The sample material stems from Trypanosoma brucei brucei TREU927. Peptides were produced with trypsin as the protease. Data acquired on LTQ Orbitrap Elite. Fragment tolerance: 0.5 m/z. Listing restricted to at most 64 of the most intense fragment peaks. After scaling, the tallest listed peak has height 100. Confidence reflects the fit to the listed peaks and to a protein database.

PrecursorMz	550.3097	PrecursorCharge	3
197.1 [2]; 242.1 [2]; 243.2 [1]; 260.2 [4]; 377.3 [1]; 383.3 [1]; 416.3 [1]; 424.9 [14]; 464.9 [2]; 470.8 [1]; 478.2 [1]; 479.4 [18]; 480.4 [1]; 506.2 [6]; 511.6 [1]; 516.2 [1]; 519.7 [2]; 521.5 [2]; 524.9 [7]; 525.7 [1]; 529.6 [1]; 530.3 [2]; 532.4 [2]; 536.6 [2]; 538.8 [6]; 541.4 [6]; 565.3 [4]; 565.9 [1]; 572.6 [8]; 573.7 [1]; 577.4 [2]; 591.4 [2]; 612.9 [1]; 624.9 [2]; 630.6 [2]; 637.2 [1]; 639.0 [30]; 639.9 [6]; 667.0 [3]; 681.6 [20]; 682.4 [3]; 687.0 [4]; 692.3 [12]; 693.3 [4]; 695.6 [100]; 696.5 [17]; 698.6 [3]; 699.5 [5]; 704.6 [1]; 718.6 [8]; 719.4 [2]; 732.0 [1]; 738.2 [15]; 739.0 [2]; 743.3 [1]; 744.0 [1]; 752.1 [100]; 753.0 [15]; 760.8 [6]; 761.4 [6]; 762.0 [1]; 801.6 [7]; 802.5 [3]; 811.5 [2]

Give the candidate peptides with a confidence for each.
GRYEADRPLAFLLK
Probability: 0.99

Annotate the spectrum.
mz,ion
260.2,y2
424.9,b7++
479.4,y8++ or y12+++
506.2,b4
565.3,b10++
572.6,y10++
639.0,b11++
692.3,b6
693.3,b6 isotope
695.6,b12++
718.6,y12++
752.1,b13++
801.6,y7
802.5,y7 isotope

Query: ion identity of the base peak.
The peak at m/z 752.1 is the ion b13++, which here means the first 13 residues (GRYEADRPLAFLL), charge 2+.

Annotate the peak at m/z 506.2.
m/z 506.2 = b4; the first 4 residues (GRYE), charge 1+.

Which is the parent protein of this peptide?
G domain-containing protein (Tb09.211.3900, Q38DB9), residues 497 to 510.